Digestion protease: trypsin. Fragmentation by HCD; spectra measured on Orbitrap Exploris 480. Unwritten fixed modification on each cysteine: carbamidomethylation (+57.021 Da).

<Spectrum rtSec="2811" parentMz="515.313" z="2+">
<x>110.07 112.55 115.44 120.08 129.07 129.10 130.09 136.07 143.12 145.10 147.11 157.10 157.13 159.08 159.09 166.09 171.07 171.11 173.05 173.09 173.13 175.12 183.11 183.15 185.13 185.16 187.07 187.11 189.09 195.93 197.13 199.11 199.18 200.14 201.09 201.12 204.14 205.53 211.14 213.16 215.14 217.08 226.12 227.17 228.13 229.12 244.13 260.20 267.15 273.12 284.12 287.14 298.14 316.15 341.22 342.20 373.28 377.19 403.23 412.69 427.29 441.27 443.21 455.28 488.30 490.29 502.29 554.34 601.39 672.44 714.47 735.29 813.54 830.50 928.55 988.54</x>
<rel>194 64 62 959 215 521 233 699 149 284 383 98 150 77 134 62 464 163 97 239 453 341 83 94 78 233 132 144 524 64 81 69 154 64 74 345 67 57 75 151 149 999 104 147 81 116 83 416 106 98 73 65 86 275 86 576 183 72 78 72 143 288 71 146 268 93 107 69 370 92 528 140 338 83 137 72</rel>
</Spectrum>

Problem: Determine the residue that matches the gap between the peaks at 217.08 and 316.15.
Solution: The gap amounts to 99.07; the matching residue is valine (V) at residue mass 99.07.

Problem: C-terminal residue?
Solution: Lysine [K].

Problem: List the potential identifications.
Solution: TDVLIDILK
Confidence in the match: 99%

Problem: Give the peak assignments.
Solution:
129.10,y1-H2O
130.09,y1-NH3
147.11,y1
189.09,a2
217.08,b2
260.20,y2
298.14,b3-H2O
316.15,b3
342.20,int LID
373.28,y3
441.27,int DVLI
455.28,int LIDI
488.30,y4
601.39,y5
714.47,y6
813.54,y7